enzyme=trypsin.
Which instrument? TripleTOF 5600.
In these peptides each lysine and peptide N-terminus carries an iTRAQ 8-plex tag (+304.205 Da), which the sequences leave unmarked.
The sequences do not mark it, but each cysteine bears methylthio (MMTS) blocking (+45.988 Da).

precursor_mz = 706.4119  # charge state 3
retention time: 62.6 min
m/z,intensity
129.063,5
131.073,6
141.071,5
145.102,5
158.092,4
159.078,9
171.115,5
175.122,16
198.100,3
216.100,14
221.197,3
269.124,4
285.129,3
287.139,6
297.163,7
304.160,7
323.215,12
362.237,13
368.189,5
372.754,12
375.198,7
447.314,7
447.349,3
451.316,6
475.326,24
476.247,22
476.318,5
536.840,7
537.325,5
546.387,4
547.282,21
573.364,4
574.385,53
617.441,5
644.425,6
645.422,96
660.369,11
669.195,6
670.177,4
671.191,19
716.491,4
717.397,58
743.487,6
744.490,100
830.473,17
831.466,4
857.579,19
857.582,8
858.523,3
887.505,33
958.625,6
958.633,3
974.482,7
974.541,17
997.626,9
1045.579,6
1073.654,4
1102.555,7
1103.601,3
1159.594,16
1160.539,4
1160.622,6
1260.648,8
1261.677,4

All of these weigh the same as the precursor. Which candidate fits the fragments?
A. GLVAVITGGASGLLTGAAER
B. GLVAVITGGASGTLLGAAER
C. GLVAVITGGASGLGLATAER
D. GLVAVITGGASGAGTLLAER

C (GLVAVITGGASGLGLATAER). Compare the matched b and y ions: 17 for A, 16 for B, 20 for C and 16 for D.

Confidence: 0.99
Peak assignments:
158.09  y1-NH3
159.08  TG internal
171.12  VA internal
175.12  y1
216.10  TGG internal
287.14  y2-NH3
304.16  y2
362.24  b1
375.20  y3
475.33  b2
476.25  y4
546.39  a3
547.28  y5
574.39  b3
645.42  b4
660.37  y6
717.40  y7
744.49  b5
830.47  y8
857.58  b6
887.51  y9
958.63  b7
974.54  y10
997.63  b8-H2O
1045.58  y11
1159.59  y13
1260.65  y14